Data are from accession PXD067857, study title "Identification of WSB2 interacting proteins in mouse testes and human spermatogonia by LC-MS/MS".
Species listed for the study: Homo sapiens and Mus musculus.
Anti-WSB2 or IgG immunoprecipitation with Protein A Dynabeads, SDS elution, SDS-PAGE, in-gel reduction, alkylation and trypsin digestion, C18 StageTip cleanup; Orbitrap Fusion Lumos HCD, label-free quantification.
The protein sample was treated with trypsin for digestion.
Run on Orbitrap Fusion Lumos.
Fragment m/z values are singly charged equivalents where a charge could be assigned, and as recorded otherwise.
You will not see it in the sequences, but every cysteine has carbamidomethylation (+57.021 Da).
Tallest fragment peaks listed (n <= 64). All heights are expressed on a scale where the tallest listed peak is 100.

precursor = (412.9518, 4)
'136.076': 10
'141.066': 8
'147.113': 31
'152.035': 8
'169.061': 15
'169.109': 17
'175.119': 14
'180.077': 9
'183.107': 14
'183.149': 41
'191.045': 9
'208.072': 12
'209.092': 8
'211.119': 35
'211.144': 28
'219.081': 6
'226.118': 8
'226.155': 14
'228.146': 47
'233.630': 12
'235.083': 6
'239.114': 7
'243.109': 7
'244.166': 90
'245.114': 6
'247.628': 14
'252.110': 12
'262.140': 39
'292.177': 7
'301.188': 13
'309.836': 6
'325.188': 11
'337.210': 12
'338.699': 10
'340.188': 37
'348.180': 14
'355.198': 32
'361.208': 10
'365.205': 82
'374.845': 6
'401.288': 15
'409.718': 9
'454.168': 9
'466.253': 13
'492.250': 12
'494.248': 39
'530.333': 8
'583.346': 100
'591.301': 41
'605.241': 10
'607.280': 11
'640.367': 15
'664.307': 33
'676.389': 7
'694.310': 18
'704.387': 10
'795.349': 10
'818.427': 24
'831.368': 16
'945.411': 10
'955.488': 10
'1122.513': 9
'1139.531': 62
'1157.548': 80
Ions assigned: {"y1 +K": 147.113, "y2 +D": 262.140, "y3 +V": 361.208, "y4 +M": 492.250, "y5 +D": 607.280, "y6 +S": 694.310, "y7 +H": 831.368, "y8 +N": 945.411, "b2 +AR": 228.146, "b3 +H": 365.205, "b3(2+)": 183.107, "b4 +E": 494.248, "b4(2+)": 247.628, "b5 +P": 591.301, "b6 +I": 704.387, "b7 +N": 818.427, "b7(2+)": 409.718, "b8 +H": 955.488, "b9(3+) +S": 348.180, "b10 +D": 1157.548, "y2-17": 245.114, "b2-17": 211.119, "b4-17(2+)": 239.114, "b10-18": 1139.531, "a3": 337.210, "a4": 466.253, "a6": 676.389, "int. PI-28": 183.149, "int. PI": 211.144, "int. NH": 252.110, "int. PIN": 325.188, "int. EPI": 340.188, "int. NHSD": 454.168, "int. PINHSD": 664.307}
First choice: ARHEPINHSDMVDK
Estimated confidence: firm
Molecular formula: C68H109N23O23S | Calculated mass: 1647.7787 Da | Share of listed intensity explained: 63% | Backbone bonds with an ion: 12 of 13 | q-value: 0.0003 | Species: Mus musculus | Measured neutral mass: 1647.778 Da